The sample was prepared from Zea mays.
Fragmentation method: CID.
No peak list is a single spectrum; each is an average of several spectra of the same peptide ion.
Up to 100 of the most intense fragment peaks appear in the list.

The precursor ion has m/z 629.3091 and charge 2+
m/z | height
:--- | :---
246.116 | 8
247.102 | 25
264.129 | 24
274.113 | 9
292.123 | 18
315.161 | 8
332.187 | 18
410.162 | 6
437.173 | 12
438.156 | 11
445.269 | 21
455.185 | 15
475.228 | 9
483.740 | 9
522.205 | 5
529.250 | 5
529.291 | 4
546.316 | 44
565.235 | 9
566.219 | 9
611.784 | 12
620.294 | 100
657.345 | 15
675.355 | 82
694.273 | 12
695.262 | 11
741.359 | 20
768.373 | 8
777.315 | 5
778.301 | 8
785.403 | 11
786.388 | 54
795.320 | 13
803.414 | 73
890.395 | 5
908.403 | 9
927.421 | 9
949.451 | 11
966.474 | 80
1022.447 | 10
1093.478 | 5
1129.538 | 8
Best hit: QYYQETLNAK (0.99)
Modifications: none | Elemental formula: C56H84N14O19 | Explained intensity: 87% | Backbone bonds with an ion: 7 of 9 | Order not fixed by the main ion series: N8-K10
Peak labels: prec-18^2+ 620.294 | y6 675.355 | y8 966.474 | y7 803.414 | y7-17 786.388 | y5 546.316 | a2 264.129 | y4 445.269 | y3 332.187 | b2 292.123 | b3 455.185 | y6-18 657.345 | b6-18 795.320 | b5-18 694.273 | b3-18 437.173 | y7-18 785.403 | b5-17 695.262 | y8-17 949.451 | b3-17 438.156 | b8-18 1022.447 | b7-18 908.403 | y8-17^2+ 475.228 | y8^2+ 483.740 | b2-18 274.113 | b4-17 566.219 | b4-18 565.235 | y9 1129.538 | y3-17 315.161 | b9-18 1093.478 | internal YQET 522.205 | y5-17 529.291